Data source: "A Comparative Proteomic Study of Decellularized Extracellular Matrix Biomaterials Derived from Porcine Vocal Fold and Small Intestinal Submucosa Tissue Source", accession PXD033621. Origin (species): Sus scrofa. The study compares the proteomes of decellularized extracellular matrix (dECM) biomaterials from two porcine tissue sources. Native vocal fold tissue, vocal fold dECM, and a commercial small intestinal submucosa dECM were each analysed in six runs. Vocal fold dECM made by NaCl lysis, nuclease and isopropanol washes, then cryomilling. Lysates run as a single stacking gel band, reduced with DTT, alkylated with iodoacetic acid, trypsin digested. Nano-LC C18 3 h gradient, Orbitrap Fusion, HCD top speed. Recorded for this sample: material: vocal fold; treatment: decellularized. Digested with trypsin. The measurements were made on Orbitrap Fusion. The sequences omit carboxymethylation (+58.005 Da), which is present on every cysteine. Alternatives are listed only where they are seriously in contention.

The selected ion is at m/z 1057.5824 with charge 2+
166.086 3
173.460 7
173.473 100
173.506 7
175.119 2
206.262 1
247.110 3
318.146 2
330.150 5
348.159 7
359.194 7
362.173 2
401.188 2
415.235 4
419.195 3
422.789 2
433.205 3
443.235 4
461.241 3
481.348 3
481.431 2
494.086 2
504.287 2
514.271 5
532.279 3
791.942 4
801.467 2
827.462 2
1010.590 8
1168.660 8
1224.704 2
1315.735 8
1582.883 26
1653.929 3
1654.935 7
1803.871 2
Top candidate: VM(ox)TIAPGLFGTPLLNTLPDK
Reliability: 90%
Molecular formula: C97H160N22O28S; Precursor mass error: +0.4 ppm; Intensity explained: 44%; Bonds covered: 8 of 19; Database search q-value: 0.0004
Fragment ions: 359.194 (y3 +PDK) | 1010.590 (y9) | 1168.660 (y11 +GT) | 1315.735 (y12 +F) | 1582.883 (y15 +PGL) | 791.942 (y15²⁺) | 1653.929 (y16 +A) | 827.462 (y16²⁺) | 247.110 (b2 +VM(ox)) | 348.159 (b3 +T) | 461.241 (b4 +I) | 532.279 (b5 +A) | 330.150 (b3-H2O) | 443.235 (b4-H2O) | 514.271 (b5-H2O) | 504.287 (a5) | 362.173 (internal-M(ox)TI) | 415.235 (internal-PGLF) | 1654.935 (y16 iso1)